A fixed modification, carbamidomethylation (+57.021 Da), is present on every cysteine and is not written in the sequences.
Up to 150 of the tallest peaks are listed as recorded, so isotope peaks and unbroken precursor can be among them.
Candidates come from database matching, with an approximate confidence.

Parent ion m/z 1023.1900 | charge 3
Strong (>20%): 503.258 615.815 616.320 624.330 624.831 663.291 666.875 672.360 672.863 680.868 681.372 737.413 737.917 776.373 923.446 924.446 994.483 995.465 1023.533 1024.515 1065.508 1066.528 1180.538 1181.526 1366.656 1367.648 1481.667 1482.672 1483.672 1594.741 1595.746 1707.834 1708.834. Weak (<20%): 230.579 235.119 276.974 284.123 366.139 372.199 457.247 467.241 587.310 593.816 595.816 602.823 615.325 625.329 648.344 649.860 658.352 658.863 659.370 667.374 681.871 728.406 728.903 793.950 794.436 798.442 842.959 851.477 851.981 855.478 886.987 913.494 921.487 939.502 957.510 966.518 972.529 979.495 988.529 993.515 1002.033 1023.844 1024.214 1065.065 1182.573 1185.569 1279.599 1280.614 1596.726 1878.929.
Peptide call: (carb)-RLEKEVGTPHGIILDSVDAAFICPGSSR
Certainty: 99%
Next best: none close
Monoisotopic mass: 3066.5557 Da; Share of listed intensity explained: 70%; Bond coverage: 16 of 27; From protein: Hemopexin (HPX, P02790); Precursor neutral mass: 3066.548 Da
Annotated peaks: int. PH at 235.12 | y5+ at 503.26 | b10-NH3++ at 587.31 | b10++ at 595.82 | b11-H2O++ at 615.33 | b11-NH3++ at 615.82 | b11-NH3++ isotope at 616.32 | b11++ at 624.33 | b11++ isotope at 624.83 | b11++ 2nd isotope at 625.33 | y6+ at 663.29 | b12-NH3++ at 672.36 | b12-NH3++ isotope at 672.86 | b12++ at 680.87 | b12++ isotope at 681.37 | b12++ 2nd isotope at 681.87 | b13-H2O++ at 728.41 | b13-NH3++ at 728.90 | b13++ at 737.41 | b13++ isotope at 737.92 | y7+ at 776.37 | b14++ at 793.95 | b6+ at 798.44 | b15-NH3++ at 842.96 | b15++ at 851.48 | b15++ isotope at 851.98 | b7+ at 855.48 | y8+ at 923.45 | y8+ isotope at 924.45 | b8-NH3+ at 939.50 | b18-NH3++ at 993.52 | y9+ at 994.48 | b18++ at 1002.03 | y10+ at 1065.51 | y11+ at 1180.54 | y12+ at 1279.60 | y13+ at 1366.66 | y13+ isotope at 1367.65 | y14+ at 1481.67 | y14+ isotope at 1482.67 | y14+ 2nd isotope at 1483.67 | y15+ at 1594.74 | y15+ isotope at 1595.75 | y16+ at 1707.83 | y16+ isotope at 1708.83

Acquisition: The biological material was derived from Homo sapiens. Recorded for this sample: material: lung tissue; clinical group: lung squamous cell carcinoma tumor; method: label-free LC-MS/MS, Q Exactive, basic reversed-phase fractionation; fraction: bRPLC fraction 07. Protein cleavage by trypsin. For these spectra the fragmentation method was HCD.